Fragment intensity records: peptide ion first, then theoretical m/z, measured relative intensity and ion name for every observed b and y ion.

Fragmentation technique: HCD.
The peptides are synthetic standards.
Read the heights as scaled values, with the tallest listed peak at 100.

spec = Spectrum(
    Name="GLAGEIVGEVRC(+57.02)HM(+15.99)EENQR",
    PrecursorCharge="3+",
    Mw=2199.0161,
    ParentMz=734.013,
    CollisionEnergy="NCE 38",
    x=[171.113,175.119,242.150,299.171,303.178,417.220,428.214,541.298,546.263,638.269,675.306,687.804,752.325,780.836,822.341,830.370,886.912,951.433,979.944,1015.463],
    height=[100,43,26,15,7,30,20,4,28,4,17,28,7,57,13,56,26,4,22,19],
    label=["b2","y1","b3","b4","y2","y3","b5","b6","y4","y9(2+)","y5","y10(2+)","y11(2+)","y12(2+)","y6","y13(2+)","y14(2+)","y15(2+)","y16(2+)","y17(2+)"]
)

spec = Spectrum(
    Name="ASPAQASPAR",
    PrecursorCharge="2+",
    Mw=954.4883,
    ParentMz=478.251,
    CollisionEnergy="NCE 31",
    x=[159.076,175.119,256.129,315.172,327.166,343.209,350.690,399.217,430.241,442.733,455.225,501.278,526.262,613.294,629.337,700.374,797.426],
    height=[7,4,3,4,4,10,2,100,21,7,5,40,2,2,47,37,23],
    label=["b2","y1","b3","y6(2+)","b4","y3","y7(2+)","y8(2+)","y4","y9(2+)","b5","y5","b6","b7","y6","y7","y8"]
)

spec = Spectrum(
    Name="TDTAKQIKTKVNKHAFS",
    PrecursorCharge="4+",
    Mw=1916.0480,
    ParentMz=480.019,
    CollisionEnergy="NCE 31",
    x=[106.050,217.082,253.118,318.130,389.167,401.714,443.753,461.214,465.761,486.288,494.277,510.303,516.285,531.974,533.982,555.653,558.325,567.665,580.333,604.676,606.007,636.875,645.320,700.904,703.352,728.928,758.404,764.952,800.470,802.421,1031.563],
    height=[13,47,19,4,1,2,1,6,3,2,1,17,11,4,21,21,2,100,10,11,59,6,4,8,5,1,1,7,3,5,2],
    label=["y1","b2","y2","b3","b4","y7(2+)","b8(2+)","y4","y8(2+)","b13(3+)","b9(2+)","y13(3+)","y9(2+)","b14(3+)","y14(3+)","b15(3+)","b10(2+)","y15(3+)","y10(2+)","b16(3+)","y16(3+)","y11(2+)","b6","y12(2+)","y6","b13(2+)","b7","y13(2+)","y14(2+)","y7","y9"]
)